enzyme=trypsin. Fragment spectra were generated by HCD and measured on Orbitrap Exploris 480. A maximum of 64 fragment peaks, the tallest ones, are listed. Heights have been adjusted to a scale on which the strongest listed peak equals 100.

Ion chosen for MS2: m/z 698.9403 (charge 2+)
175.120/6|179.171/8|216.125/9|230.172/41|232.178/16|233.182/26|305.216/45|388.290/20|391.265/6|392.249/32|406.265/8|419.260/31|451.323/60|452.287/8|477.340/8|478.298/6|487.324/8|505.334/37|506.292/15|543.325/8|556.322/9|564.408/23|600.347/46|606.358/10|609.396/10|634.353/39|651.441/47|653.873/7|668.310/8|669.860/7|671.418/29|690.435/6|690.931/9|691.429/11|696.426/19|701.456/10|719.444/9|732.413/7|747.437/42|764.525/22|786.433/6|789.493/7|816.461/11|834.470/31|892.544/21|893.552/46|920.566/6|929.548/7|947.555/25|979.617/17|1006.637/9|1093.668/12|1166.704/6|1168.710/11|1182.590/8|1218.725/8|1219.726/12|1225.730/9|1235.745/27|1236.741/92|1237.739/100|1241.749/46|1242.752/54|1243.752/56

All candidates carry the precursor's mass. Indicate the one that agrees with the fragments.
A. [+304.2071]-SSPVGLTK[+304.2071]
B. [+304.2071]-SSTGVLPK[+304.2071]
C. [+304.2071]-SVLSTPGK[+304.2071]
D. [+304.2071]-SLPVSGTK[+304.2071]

D

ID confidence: 98%
Labelled peaks: 451.32 -> y1, 305.22 -> tag ion, 505.33 -> b2, 392.25 -> b1, 892.54 -> y6, 696.43 -> y4, 701.46 -> b4, 609.40 -> y3, 477.34 -> a2, 487.32 -> b2-H2O